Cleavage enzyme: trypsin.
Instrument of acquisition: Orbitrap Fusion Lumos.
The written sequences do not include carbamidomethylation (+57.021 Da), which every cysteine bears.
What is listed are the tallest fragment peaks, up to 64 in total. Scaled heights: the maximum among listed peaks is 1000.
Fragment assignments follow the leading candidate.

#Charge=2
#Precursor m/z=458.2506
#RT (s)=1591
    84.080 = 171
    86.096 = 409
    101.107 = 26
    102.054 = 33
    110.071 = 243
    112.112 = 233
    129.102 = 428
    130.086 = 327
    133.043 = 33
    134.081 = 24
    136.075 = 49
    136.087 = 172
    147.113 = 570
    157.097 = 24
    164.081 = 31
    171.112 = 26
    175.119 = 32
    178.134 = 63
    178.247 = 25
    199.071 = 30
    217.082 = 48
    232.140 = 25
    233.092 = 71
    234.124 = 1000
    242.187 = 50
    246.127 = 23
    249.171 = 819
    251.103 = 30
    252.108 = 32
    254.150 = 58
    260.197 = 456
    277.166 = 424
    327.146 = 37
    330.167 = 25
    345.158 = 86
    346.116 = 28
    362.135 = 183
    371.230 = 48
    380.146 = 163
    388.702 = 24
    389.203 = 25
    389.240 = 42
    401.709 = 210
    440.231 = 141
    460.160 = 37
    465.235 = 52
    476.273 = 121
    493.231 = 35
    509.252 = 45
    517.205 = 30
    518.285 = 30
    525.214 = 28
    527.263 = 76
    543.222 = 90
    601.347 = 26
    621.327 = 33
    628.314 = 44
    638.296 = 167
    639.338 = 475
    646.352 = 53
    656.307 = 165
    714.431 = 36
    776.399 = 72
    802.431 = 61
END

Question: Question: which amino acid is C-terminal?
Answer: The residue is lysine (K).

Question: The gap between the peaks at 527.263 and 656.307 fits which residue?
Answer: The distance between the peaks is 129.044, which fits the residue mass of glutamate (E), 129.043.

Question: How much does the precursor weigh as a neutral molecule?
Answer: The expression (m/z − 1.00728) × 2 evaluates to 914.487 Da.

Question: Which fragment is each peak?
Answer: K-NH3 immonium (84.080); L/I immonium (86.096); K immonium (101.107); E immonium (102.054); H immonium (110.071); a1 (112.112); y1-H2O (129.102); y1-NH3 (130.086); Y immonium (136.075); y1 (147.113); int SE-H2O (199.071); int SE (217.082); int YS-H2O (233.092); y2-H2O (242.187); a2 (249.171); int YS (251.103); y2 (260.197); b2 (277.166); int SEI (330.167); int YSE-H2O (362.135); y3-H2O (371.230); int YSE (380.146); y6++ (388.702); y3 (389.240); b3 (440.231); y4 (476.273); int YSEI (493.231); b4-H2O (509.252); int HYSE (517.205); b4 (527.263); y5-H2O (621.327); a5 (628.314); b5-H2O (638.296); y5 (639.338); b5 (656.307); y6 (776.399)

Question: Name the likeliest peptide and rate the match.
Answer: [+26.0157]-IHYSEIK - very likely

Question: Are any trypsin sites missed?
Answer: Missed cleavages: none.

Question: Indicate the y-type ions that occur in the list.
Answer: y1, y2, y3, y4, y5 and y6.